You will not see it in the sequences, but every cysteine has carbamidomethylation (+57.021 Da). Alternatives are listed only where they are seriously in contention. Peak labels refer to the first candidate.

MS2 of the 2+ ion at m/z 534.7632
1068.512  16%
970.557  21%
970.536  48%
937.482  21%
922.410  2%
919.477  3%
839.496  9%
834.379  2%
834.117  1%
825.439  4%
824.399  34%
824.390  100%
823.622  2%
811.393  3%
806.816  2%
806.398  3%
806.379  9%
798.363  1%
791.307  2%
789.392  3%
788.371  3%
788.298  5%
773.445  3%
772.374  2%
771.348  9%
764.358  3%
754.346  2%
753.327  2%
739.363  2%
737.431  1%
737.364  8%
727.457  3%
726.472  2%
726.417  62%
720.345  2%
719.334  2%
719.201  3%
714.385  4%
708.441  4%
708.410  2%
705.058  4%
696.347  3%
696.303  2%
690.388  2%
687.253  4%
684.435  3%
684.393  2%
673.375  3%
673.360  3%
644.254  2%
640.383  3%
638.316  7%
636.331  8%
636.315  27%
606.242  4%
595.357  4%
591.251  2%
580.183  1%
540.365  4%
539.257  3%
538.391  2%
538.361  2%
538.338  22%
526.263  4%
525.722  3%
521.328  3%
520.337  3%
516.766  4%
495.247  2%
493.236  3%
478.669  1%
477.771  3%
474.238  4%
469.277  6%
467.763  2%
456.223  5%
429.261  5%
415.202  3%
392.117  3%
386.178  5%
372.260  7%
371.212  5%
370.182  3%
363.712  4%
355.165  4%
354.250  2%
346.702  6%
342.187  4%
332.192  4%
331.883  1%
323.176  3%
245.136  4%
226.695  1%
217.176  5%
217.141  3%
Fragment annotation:
217.141	a2
245.136	b2
354.250	y3-18
363.712	y7-98^2
372.260	y3
415.202	b4-18
538.338	y5-98
539.257	y4
636.315	y5
696.347	b7-98
720.345	y6-17
726.417	y7-98
737.364	y6
806.379	y7-18
824.390	y7
839.496	y8-98
919.477	y8-18
922.410	b8
937.482	y8
1068.512	precursor
Leading candidate: MISTPS(+79.97)PKK
Estimated confidence: very strong, 99%
Not ruled out: nothing close
Elemental formula: C43H78N11O16PS
Theoretical neutral mass: 1067.5086 Da
Protein match: Nuclear cap-binding protein subunit 3 (NCBP3, Q53F19)
Residues: 410-418
Order not shown by the fragments: P7-K8

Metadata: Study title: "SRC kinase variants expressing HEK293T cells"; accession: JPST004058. Species of origin: Homo sapiens. Proteins were proteolysed with trypsin.